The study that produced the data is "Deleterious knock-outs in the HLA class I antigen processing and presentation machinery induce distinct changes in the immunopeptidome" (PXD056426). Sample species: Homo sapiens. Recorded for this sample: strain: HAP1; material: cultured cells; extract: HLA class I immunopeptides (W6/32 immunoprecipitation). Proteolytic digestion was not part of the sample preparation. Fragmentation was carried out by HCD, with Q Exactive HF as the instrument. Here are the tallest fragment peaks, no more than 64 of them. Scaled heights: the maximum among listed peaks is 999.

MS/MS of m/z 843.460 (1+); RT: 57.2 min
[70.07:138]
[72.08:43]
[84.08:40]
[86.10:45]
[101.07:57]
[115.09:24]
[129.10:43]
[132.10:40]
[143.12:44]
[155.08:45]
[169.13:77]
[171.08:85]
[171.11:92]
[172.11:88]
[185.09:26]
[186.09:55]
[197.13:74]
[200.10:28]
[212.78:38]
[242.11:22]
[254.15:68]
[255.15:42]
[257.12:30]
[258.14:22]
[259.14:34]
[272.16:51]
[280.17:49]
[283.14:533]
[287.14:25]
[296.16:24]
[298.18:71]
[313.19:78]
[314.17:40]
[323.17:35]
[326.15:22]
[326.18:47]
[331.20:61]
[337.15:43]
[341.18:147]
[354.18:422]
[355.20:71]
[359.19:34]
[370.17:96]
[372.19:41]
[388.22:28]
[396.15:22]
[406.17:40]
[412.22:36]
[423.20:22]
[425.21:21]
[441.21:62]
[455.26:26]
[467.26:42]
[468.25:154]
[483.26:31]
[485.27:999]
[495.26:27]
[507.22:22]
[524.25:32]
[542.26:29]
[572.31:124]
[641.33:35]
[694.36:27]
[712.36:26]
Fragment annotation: y1 at 132.10, y3 at 331.20, y4 at 388.22, y5 at 485.27, y6 at 572.31, b2 at 171.11, b3 at 272.16, b4 at 359.19, b7 at 641.33, b8 at 712.36, y3-H2O at 313.19, y5-NH3 at 468.25, b4-H2O at 341.18, b6-H2O at 495.26, b8-H2O at 694.36, a2 at 143.12, internal-PG at 155.08, internal-QA-CO at 172.11, internal-SP at 185.09, internal-GQ at 186.09, internal-QA at 200.10, internal-SPG at 242.11, internal-GQA at 257.12, internal-PGQ at 283.14, internal-PGQA at 354.18, internal-SPGQ at 370.17, immonium P at 70.07, immonium V at 72.08, immonium L/I at 86.10, immonium Q at 101.07
Likeliest peptide: AVTSPGQAL (99%)
Modifications: none
Elemental formula: C36H62N10O13
Explained intensity: 72%
Bond coverage: 7 of 8
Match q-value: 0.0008
Measured neutral mass: 842.453 Da
Stretches of unproven order: A1-V2